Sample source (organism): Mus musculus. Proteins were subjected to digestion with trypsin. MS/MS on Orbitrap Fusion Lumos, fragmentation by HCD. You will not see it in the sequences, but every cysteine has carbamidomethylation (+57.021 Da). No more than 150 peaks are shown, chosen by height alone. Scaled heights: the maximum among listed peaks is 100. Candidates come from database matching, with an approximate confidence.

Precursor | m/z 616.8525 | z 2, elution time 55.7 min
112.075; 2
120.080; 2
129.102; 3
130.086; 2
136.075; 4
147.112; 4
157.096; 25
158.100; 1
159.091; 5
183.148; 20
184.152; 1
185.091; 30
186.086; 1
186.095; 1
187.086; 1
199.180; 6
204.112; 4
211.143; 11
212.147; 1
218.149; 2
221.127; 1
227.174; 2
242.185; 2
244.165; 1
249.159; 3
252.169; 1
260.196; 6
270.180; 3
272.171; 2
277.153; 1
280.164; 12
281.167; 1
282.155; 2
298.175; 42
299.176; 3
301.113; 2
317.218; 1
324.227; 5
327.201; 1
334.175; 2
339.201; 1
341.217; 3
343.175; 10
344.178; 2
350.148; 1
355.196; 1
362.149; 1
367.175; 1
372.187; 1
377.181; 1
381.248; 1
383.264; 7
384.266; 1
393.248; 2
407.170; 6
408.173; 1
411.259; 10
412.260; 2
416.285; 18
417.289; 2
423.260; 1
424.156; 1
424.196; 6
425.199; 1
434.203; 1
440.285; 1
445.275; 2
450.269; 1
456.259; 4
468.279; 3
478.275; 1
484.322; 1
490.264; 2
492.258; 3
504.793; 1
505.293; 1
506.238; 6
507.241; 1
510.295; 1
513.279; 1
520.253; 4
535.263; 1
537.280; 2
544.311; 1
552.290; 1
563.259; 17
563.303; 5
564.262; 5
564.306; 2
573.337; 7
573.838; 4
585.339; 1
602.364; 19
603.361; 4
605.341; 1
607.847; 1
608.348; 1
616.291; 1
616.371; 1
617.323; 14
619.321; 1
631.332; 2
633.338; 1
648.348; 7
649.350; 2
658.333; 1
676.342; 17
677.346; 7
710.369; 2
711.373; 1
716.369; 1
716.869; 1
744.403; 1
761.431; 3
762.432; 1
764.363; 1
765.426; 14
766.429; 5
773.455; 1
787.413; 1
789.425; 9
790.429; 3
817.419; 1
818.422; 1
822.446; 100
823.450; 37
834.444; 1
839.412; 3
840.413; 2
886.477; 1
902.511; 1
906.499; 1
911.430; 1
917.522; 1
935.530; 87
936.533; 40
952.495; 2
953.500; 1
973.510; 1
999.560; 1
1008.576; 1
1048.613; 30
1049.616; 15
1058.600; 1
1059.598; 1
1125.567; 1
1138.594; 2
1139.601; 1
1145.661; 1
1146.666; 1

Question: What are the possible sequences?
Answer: SPILGYWK(+27.99)IK (fairly high, 90%)

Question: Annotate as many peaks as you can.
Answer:
129.10,y1-H2O
130.09,y1-NH3
136.08,immonium Y
147.11,y1
157.10,a2
158.10,a2 isotope
159.09,immonium W
183.15,int. PI-CO
184.15,int. PI-CO isotope
185.09,b2
186.10,b2 isotope
199.18,int. IL-CO
211.14,int. PI
212.15,int. PI isotope
227.17,int. IL
242.19,y2-H2O
260.20,y2
270.18,a3
280.16,b3-H2O
281.17,b3-H2O isotope
298.18,b3
299.18,b3 isotope
324.23,int. PIL
334.18,int. LGY
343.18,int. WK(+27.99)
344.18,int. WK(+27.99) isotope
350.15,int. YW
381.25,int. PILG
383.26,a4
384.27,a4 isotope
393.25,b4-H2O
407.17,int. GYW
408.17,int. GYW isotope
411.26,b4
412.26,b4 isotope
416.29,y3
417.29,y3 isotope
440.29,a5
450.27,b5-H2O
456.26,int. WK(+27.99)I
468.28,b5
506.24,int. YWK(+27.99)
507.24,int. YWK(+27.99) isotope
520.25,int. LGYW
544.31,int. PILGY
563.26,int. GYWK(+27.99)
564.26,int. GYWK(+27.99) isotope
573.34,y9++
573.84,y9++ isotope
585.34,y4-NH3
602.36,y4
603.36,y4 isotope
607.85,prec-H2O++
608.35,prec-H2O++ isotope
619.32,int. YWK(+27.99)I
765.43,y5
766.43,y5 isotope
789.43,a7
790.43,a7 isotope
817.42,b7
818.42,b7 isotope
822.45,y6
823.45,y6 isotope
935.53,y7
936.53,y7 isotope
973.51,b8
1048.61,y8
1049.62,y8 isotope
1145.66,y9
1146.67,y9 isotope

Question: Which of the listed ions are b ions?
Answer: b2, b3, b4, b5, b7 and b8.

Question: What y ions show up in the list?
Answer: y1, y2, y3, y4, y5, y6, y7, y8 and y9.